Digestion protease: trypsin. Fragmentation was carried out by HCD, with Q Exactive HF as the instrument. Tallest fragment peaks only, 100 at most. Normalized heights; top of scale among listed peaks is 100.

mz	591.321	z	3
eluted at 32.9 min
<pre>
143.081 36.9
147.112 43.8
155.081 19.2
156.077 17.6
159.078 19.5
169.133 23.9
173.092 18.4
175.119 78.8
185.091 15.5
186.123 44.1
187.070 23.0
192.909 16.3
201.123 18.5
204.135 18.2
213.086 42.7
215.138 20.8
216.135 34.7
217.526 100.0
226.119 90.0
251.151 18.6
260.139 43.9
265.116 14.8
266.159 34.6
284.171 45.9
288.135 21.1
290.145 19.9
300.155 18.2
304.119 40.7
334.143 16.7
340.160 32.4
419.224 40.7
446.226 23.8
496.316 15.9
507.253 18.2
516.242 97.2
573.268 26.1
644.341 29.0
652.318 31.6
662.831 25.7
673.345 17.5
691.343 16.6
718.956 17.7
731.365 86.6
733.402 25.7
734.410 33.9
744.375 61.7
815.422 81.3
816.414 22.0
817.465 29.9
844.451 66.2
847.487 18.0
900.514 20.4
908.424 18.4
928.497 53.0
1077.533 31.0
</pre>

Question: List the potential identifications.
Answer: RLC[Carbamidomethyl]AATAAILSKPEDR
Estimated confidence: 99%

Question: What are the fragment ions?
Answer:
mz,ion
175.119,y1
290.145,y2
516.242,y4
644.341,y5
731.365,y6
844.451,y7
673.345,b6
744.375,b7
815.422,b8
928.497,b9
733.402,b14-NH3^2

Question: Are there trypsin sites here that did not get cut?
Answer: 1: after R1.

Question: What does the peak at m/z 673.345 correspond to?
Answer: It is b6 at m/z 673.345: the first 6 residues (RLCAAT), charge 1+.

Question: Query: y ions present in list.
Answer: y1, y2, y4, y5, y6 and y7.

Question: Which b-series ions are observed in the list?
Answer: b6, b7, b8 and b9.